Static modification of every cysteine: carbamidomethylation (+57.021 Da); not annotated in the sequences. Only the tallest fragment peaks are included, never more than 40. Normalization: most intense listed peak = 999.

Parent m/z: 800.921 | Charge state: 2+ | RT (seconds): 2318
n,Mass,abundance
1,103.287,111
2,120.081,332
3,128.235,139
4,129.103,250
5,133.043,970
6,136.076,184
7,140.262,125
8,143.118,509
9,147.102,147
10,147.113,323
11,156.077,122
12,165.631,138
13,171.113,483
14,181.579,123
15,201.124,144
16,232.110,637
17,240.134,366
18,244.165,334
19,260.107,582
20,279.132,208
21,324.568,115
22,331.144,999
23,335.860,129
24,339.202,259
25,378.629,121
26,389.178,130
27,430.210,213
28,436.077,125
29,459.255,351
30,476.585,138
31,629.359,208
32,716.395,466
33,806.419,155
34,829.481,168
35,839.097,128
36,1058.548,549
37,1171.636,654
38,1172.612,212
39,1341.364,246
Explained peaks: y1+ +K at 147.113, y2+ +P at 244.165, y4+ +NT at 459.255, y6+ +GI at 629.359, y7+ +S at 716.395, y8+ +L at 829.481, y10+ +DN at 1058.548, y11+ +I at 1171.636, b2+ +AV at 171.113, b3+ +C at 331.144, b4+ +V at 430.210, y1-H2O+ at 129.103, a2+ at 143.118, LS internal at 201.124, VC-CO internal at 232.110, VC internal at 260.107, immonium C(cam) at 133.043
Candidates, best first: {"AVCVIDNLSGINTPK": 0.99}
Modified residues: only the fixed ones; Theoretical neutral mass: 1599.8290 Da; Share of listed intensity explained: 68%; Backbone bonds with an ion: 10 of 14; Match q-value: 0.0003; Measured neutral mass: 1599.827 Da; Residues whose order the peaks leave open: A1-V2, D6-N7, G10-I11, N12-T13

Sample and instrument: Proteolytic enzyme: trypsin. Peptides were fragmented with HCD and the spectra were recorded on Q Exactive HF.